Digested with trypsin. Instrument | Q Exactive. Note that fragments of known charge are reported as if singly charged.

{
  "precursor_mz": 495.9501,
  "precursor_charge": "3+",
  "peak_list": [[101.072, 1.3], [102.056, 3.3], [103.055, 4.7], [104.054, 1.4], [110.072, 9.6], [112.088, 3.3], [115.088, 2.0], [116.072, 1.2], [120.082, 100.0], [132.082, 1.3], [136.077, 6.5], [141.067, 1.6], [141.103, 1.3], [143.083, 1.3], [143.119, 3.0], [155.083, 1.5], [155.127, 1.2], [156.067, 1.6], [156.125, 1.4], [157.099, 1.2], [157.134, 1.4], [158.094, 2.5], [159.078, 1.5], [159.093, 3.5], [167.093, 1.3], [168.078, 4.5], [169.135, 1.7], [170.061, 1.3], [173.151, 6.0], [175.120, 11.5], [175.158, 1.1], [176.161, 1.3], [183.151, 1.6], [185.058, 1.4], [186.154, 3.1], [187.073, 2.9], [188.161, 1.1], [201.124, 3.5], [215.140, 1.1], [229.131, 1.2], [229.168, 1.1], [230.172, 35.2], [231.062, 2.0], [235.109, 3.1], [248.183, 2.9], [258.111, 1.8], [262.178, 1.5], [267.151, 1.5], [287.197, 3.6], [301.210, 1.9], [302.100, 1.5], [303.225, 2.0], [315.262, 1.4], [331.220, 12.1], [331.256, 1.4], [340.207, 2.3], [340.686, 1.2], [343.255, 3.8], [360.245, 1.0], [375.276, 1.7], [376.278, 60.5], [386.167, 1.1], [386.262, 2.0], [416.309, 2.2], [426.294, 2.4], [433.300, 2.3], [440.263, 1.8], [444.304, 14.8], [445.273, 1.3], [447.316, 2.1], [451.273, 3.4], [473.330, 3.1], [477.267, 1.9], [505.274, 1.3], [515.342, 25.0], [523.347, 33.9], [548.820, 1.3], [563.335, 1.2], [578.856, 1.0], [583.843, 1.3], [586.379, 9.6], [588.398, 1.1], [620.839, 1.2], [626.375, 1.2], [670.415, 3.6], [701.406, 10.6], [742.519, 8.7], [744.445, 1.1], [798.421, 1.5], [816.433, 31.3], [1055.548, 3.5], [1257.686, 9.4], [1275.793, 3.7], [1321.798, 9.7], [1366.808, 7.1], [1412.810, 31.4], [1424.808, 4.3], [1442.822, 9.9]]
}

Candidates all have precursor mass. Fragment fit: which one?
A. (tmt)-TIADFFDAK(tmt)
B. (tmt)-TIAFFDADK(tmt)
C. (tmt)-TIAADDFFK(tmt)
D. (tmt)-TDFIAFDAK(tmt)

C, i.e. (tmt)-TIAADDFFK(tmt). Series b and y, matched ions: 5 for A, 4 for B, 10 for C and 3 for D.

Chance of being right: 0.99
Assignments: internal AA-CO 115.088, imm(F) 120.082, internal AA 143.083, internal AD-CO 159.078, internal AD 187.073, tag ion 230.172, internal DD 231.062, internal AAD 258.111, y2++ 262.178, internal ADD 302.100, a1 303.225, b1 331.220, y1 376.278, a2 416.309, b2-H2O 426.294, b2 444.304, b3 515.342, y2 523.347, b4 586.379, y3 670.415, b5 701.406, b6-H2O 798.421, b6 816.433